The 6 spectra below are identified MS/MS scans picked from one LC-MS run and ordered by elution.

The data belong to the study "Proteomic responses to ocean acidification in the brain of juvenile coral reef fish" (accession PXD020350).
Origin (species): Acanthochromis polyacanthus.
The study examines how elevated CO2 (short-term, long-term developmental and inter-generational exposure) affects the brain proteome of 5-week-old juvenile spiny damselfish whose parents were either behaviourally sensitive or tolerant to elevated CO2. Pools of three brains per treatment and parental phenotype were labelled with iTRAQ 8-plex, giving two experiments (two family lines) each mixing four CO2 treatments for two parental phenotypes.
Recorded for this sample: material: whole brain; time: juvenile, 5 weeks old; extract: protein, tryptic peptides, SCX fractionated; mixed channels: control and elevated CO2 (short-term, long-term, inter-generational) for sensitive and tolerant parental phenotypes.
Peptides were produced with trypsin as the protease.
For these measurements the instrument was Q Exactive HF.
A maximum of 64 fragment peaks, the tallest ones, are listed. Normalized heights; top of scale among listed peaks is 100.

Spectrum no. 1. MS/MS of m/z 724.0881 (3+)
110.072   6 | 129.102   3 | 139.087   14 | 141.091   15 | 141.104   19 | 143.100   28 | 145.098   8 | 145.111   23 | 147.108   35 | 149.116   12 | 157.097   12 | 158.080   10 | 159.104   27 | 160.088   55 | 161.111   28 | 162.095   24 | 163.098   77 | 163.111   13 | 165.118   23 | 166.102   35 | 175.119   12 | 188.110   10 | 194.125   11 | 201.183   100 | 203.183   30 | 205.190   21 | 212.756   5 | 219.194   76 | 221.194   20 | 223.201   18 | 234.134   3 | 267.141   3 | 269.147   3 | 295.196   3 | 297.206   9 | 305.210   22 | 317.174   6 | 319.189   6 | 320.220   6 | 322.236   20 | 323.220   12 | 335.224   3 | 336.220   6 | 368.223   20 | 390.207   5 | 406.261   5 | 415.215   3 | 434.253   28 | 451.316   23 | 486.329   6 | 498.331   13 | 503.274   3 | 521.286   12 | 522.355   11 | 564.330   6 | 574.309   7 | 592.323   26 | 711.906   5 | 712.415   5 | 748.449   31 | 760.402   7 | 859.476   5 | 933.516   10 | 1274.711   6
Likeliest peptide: (itraq8)-ESAPATK(itraq8)EPEAK(itraq8) - 99%
Calculated monoisotopic mass: 2169.2409 Da; Mass error: +0.7 ppm; Bond coverage: 6 of 11; Residues the ladder does not order: P4-E8, P9-E10
Matched peaks:
110.072   6 unknown | 129.102   3 unknown | 139.087   14 unknown | 141.091   15 unknown | 141.104   19 unknown | 143.100   28 unknown | 145.098   8 unknown | 145.111   23 unknown | 147.108   35 unknown | 149.116   12 unknown | 157.097   12 unknown | 158.080   10 unknown | 159.104   27 unknown | 160.088   55 unknown | 161.111   28 unknown | 162.095   24 unknown | 163.098   77 unknown | 163.111   13 unknown | 165.118   23 unknown | 166.102   35 unknown | 175.119   12 unknown | 188.110   10 unknown | 194.125   11 unknown | 201.183   100 unknown | 203.183   30 unknown | 205.190   21 unknown | 212.756   5 unknown | 219.194   76 unknown | 221.194   20 unknown | 223.201   18 unknown | 234.134   3 unknown | 267.141   3 unknown | 269.147   3 unknown | 295.196   3 unknown | 297.206   9 unknown | 305.210   22 whole tag | 317.174   6 unknown | 319.189   6 unknown | 320.220   6 unknown | 322.236   20 unknown | 323.220   12 unknown | 335.224   3 unknown | 336.220   6 unknown | 368.223   20 unknown | 390.207   5 unknown | 406.261   5 a_1 | 415.215   3 unknown | 434.253   28 b_1 | 451.316   23 y_1 | 486.329   6 unknown | 498.331   13 unknown | 503.274   3 b_2-18 | 521.286   12 b_2 | 522.355   11 y_2 | 564.330   6 a_3 | 574.309   7 b_3-18 | 592.323   26 b_3 | 711.906   5 b_8(2+) | 712.415   5 unknown | 748.449   31 y_4 | 760.402   7 unknown | 859.476   5 y_5-18 | 933.516   10 unknown | 1274.711   6 unknown

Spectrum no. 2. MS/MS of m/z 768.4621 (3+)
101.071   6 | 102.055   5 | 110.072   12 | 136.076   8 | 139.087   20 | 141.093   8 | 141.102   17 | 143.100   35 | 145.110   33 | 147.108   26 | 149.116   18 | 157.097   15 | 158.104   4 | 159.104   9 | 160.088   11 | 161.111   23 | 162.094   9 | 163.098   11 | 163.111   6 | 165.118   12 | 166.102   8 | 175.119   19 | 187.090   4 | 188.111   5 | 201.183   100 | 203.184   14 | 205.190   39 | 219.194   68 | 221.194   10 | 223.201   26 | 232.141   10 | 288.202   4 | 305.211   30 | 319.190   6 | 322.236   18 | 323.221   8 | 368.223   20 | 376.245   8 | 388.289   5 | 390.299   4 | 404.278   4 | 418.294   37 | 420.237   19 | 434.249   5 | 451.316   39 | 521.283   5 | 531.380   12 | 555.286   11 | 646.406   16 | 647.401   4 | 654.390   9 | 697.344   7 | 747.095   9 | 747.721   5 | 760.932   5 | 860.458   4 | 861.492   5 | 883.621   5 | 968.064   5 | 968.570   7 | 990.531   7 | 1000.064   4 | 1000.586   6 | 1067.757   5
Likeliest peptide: (itraq8)-LIDSQEM(ox)VAIK(itraq8)K(itraq8) - 90%
Calculated monoisotopic mass: 2302.3698 Da; Mass error: -2.3 ppm; Bond coverage: 7 of 11; Residues the ladder does not order: S4-Q5, M7-I10
Matched peaks:
101.071   6 imm Q | 102.055   5 imm E | 110.072   12 unknown | 136.076   8 unknown | 139.087   20 unknown | 141.093   8 unknown | 141.102   17 unknown | 143.100   35 unknown | 145.110   33 unknown | 147.108   26 unknown | 149.116   18 unknown | 157.097   15 unknown | 158.104   4 unknown | 159.104   9 unknown | 160.088   11 unknown | 161.111   23 unknown | 162.094   9 unknown | 163.098   11 unknown | 163.111   6 unknown | 165.118   12 unknown | 166.102   8 unknown | 175.119   19 unknown | 187.090   4 unknown | 188.111   5 unknown | 201.183   100 unknown | 203.184   14 unknown | 205.190   39 unknown | 219.194   68 unknown | 221.194   10 unknown | 223.201   26 unknown | 232.141   10 unknown | 288.202   4 unknown | 305.211   30 whole tag | 319.190   6 unknown | 322.236   18 unknown | 323.221   8 unknown | 368.223   20 unknown | 376.245   8 unknown | 388.289   5 unknown | 390.299   4 a_1 | 404.278   4 unknown | 418.294   37 b_1 | 420.237   19 unknown | 434.249   5 unknown | 451.316   39 y_1 | 521.283   5 unknown | 531.380   12 b_2 | 555.286   11 unknown | 646.406   16 b_3 | 647.401   4 unknown | 654.390   9 unknown | 697.344   7 unknown | 747.095   9 unknown | 747.721   5 unknown | 760.932   5 unknown | 860.458   4 unknown | 861.492   5 b_5 | 883.621   5 y_2 | 968.064   5 unknown | 968.570   7 unknown | 990.531   7 b_6 | 1000.064   4 unknown | 1000.586   6 unknown | 1067.757   5 unknown

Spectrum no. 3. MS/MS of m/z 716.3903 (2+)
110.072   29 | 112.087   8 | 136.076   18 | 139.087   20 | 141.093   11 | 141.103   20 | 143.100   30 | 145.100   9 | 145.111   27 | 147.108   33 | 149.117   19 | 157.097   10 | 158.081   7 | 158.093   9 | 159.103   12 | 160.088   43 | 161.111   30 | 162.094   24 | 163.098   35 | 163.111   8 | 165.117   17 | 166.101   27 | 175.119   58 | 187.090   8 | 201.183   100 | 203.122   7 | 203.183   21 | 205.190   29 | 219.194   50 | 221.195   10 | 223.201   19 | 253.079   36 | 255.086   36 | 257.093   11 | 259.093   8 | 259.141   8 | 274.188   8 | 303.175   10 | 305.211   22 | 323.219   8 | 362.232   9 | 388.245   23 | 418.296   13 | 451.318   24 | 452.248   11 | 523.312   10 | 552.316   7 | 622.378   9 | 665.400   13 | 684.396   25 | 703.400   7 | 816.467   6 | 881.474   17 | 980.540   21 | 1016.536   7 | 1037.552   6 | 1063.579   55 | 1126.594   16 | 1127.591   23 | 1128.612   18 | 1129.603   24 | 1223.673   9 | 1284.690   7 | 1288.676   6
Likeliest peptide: (itraq8)-M(ox)VSEIYLTR - 90%
Calculated monoisotopic mass: 1430.7746 Da; Mass error: -6.0 ppm; Bond coverage: 5 of 8; Residues the ladder does not order: S3-E4, Y6-T8
Matched peaks:
110.072   29 unknown | 112.087   8 imm R-17 | 136.076   18 imm Y | 139.087   20 unknown | 141.093   11 unknown | 141.103   20 unknown | 143.100   30 unknown | 145.100   9 unknown | 145.111   27 unknown | 147.108   33 unknown | 149.117   19 unknown | 157.097   10 unknown | 158.081   7 unknown | 158.093   9 y_1-17 | 159.103   12 unknown | 160.088   43 unknown | 161.111   30 unknown | 162.094   24 unknown | 163.098   35 unknown | 163.111   8 unknown | 165.117   17 unknown | 166.101   27 unknown | 175.119   58 y_1 | 187.090   8 unknown | 201.183   100 unknown | 203.122   7 unknown | 203.183   21 unknown | 205.190   29 unknown | 219.194   50 unknown | 221.195   10 unknown | 223.201   19 unknown | 253.079   36 unknown | 255.086   36 unknown | 257.093   11 unknown | 259.093   8 unknown | 259.141   8 y_2-17 | 274.188   8 unknown | 303.175   10 unknown | 305.211   22 whole tag | 323.219   8 unknown | 362.232   9 unknown | 388.245   23 unknown | 418.296   13 unknown | 451.318   24 unknown | 452.248   11 b_1 | 523.312   10 unknown | 552.316   7 y_4 | 622.378   9 unknown | 665.400   13 y_5 | 684.396   25 prec-64(2+) | 703.400   7 unknown | 816.467   6 unknown | 881.474   17 y_7 | 980.540   21 y_8 | 1016.536   7 unknown | 1037.552   6 unknown | 1063.579   55 unknown | 1126.594   16 unknown | 1127.591   23 unknown | 1128.612   18 unknown | 1129.603   24 unknown | 1223.673   9 unknown | 1284.690   7 unknown | 1288.676   6 unknown

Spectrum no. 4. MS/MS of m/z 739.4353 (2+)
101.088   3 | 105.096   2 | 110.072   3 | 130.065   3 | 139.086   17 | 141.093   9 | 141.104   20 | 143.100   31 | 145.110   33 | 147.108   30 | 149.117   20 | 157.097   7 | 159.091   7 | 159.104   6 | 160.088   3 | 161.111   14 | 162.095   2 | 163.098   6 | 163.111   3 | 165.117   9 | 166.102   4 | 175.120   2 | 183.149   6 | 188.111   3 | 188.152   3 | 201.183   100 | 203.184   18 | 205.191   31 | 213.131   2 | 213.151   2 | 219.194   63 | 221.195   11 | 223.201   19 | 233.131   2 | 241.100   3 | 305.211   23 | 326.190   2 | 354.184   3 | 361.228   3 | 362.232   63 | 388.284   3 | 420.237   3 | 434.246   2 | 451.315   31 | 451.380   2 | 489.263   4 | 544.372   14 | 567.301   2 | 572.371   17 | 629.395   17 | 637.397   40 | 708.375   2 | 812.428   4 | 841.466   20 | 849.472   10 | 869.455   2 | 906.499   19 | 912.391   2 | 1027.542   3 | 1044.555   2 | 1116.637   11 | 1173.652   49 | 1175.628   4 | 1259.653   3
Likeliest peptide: (itraq8)-GPLGPDWK(itraq8) - 99%
Calculated monoisotopic mass: 1476.8550 Da; Mass error: +0.7 ppm; Bond coverage: 5 of 7; Residues the ladder does not order: P2-L3, P5-D6
Matched peaks:
101.088   3 unknown | 105.096   2 unknown | 110.072   3 unknown | 130.065   3 unknown | 139.086   17 unknown | 141.093   9 unknown | 141.104   20 unknown | 143.100   31 unknown | 145.110   33 unknown | 147.108   30 unknown | 149.117   20 unknown | 157.097   7 unknown | 159.091   7 imm W | 159.104   6 unknown | 160.088   3 unknown | 161.111   14 unknown | 162.095   2 unknown | 163.098   6 unknown | 163.111   3 unknown | 165.117   9 unknown | 166.102   4 unknown | 175.120   2 unknown | 183.149   6 unknown | 188.111   3 unknown | 188.152   3 unknown | 201.183   100 unknown | 203.184   18 unknown | 205.191   31 unknown | 213.131   2 unknown | 213.151   2 unknown | 219.194   63 unknown | 221.195   11 unknown | 223.201   19 unknown | 233.131   2 unknown | 241.100   3 unknown | 305.211   23 whole tag | 326.190   2 unknown | 354.184   3 unknown | 361.228   3 unknown | 362.232   63 b_1 | 388.284   3 unknown | 420.237   3 unknown | 434.246   2 unknown | 451.315   31 y_1 | 451.380   2 unknown | 489.263   4 unknown | 544.372   14 a_3 | 567.301   2 unknown | 572.371   17 b_3 | 629.395   17 b_4 | 637.397   40 y_2 | 708.375   2 unknown | 812.428   4 unknown | 841.466   20 b_6 | 849.472   10 y_4 | 869.455   2 unknown | 906.499   19 y_5 | 912.391   2 unknown | 1027.542   3 b_7 | 1044.555   2 unknown | 1116.637   11 y_7 | 1173.652   49 unknown | 1175.628   4 unknown | 1259.653   3 unknown

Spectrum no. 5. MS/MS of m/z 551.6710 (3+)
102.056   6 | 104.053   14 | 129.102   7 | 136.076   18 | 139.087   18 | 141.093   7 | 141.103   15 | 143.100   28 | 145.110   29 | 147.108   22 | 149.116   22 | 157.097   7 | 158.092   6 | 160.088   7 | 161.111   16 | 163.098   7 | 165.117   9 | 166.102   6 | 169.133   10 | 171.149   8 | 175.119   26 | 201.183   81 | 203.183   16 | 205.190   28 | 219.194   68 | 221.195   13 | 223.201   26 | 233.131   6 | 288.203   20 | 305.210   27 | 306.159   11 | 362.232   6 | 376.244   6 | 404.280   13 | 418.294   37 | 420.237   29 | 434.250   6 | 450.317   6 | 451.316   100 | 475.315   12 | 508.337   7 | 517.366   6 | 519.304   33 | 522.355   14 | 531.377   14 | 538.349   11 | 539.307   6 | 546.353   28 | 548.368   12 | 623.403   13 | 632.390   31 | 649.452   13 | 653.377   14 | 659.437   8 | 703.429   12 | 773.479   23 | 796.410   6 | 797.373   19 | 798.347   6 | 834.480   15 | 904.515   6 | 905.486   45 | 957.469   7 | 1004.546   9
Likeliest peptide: (itraq8)-DVLASDVVVK(itraq8) - 99%
Calculated monoisotopic mass: 1651.9970 Da; Mass error: -3.5 ppm; Bond coverage: 7 of 9; Residues the ladder does not order: S5-D6
Matched peaks:
102.056   6 unknown | 104.053   14 unknown | 129.102   7 unknown | 136.076   18 unknown | 139.087   18 unknown | 141.093   7 unknown | 141.103   15 unknown | 143.100   28 unknown | 145.110   29 unknown | 147.108   22 unknown | 149.116   22 unknown | 157.097   7 unknown | 158.092   6 unknown | 160.088   7 unknown | 161.111   16 unknown | 163.098   7 unknown | 165.117   9 unknown | 166.102   6 unknown | 169.133   10 unknown | 171.149   8 unknown | 175.119   26 unknown | 201.183   81 unknown | 203.183   16 unknown | 205.190   28 unknown | 219.194   68 unknown | 221.195   13 unknown | 223.201   26 unknown | 233.131   6 unknown | 288.203   20 unknown | 305.210   27 whole tag | 306.159   11 unknown | 362.232   6 unknown | 376.244   6 unknown | 404.280   13 unknown | 418.294   37 unknown | 420.237   29 b_1 | 434.250   6 unknown | 450.317   6 unknown | 451.316   100 y_1 | 475.315   12 unknown | 508.337   7 unknown | 517.366   6 unknown | 519.304   33 b_2 | 522.355   14 unknown | 531.377   14 unknown | 538.349   11 unknown | 539.307   6 unknown | 546.353   28 unknown | 548.368   12 unknown | 623.403   13 unknown | 632.390   31 b_3 | 649.452   13 y_3 | 653.377   14 unknown | 659.437   8 unknown | 703.429   12 b_4 | 773.479   23 unknown | 796.410   6 unknown | 797.373   19 unknown | 798.347   6 unknown | 834.480   15 unknown | 904.515   6 unknown | 905.486   45 b_6 | 957.469   7 unknown | 1004.546   9 b_7

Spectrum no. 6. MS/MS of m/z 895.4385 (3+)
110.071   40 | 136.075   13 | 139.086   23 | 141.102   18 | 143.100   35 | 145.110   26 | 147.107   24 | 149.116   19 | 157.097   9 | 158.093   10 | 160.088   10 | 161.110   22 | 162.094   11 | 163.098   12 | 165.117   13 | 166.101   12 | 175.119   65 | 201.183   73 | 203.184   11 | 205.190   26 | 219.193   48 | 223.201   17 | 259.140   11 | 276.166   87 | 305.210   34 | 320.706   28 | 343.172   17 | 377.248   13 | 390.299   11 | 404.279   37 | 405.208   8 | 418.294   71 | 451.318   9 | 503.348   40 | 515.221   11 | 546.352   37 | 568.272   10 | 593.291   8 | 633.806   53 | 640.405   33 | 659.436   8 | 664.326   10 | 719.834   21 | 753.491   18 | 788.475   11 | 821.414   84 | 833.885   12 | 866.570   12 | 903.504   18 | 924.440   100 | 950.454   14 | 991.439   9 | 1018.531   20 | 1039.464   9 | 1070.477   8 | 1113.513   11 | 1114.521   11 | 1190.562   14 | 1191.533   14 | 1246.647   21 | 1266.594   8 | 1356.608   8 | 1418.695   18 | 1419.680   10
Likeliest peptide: (itraq8)-LQLEDDLDGDARDPYASTETR - 99%
Calculated monoisotopic mass: 2683.2880 Da; Mass error: +2.1 ppm; Bond coverage: 15 of 20; Residues the ladder does not order: L7-D8, G9-D10, A11-R12, P14-Y15, S17-T18
Matched peaks:
110.071   40 unknown | 136.075   13 imm Y | 139.086   23 unknown | 141.102   18 unknown | 143.100   35 unknown | 145.110   26 unknown | 147.107   24 unknown | 149.116   19 unknown | 157.097   9 unknown | 158.093   10 y_1-17 | 160.088   10 unknown | 161.110   22 unknown | 162.094   11 unknown | 163.098   12 unknown | 165.117   13 unknown | 166.101   12 unknown | 175.119   65 y_1 | 201.183   73 unknown | 203.184   11 unknown | 205.190   26 unknown | 219.193   48 unknown | 223.201   17 unknown | 259.140   11 y_2-17 | 276.166   87 y_2 | 305.210   34 whole tag | 320.706   28 unknown | 343.172   17 int. DAR | 377.248   13 unknown | 390.299   11 a_1 | 404.279   37 unknown | 405.208   8 y_3 | 418.294   71 b_1 | 451.318   9 unknown | 503.348   40 unknown | 515.221   11 unknown | 546.352   37 b_2 | 568.272   10 unknown | 593.291   8 y_5 | 633.806   53 y_11(2+) | 640.405   33 unknown | 659.436   8 b_3 | 664.326   10 y_6 | 719.834   21 y_13(2+) | 753.491   18 unknown | 788.475   11 b_4 | 821.414   84 unknown | 833.885   12 y_15(2+) | 866.570   12 unknown | 903.504   18 b_5 | 924.440   100 y_8 | 950.454   14 unknown | 991.439   9 unknown | 1018.531   20 b_6 | 1039.464   9 y_9 | 1070.477   8 unknown | 1113.513   11 unknown | 1114.521   11 unknown | 1190.562   14 unknown | 1191.533   14 unknown | 1246.647   21 b_8 | 1266.594   8 y_11 | 1356.608   8 unknown | 1418.695   18 b_10 | 1419.680   10 unknown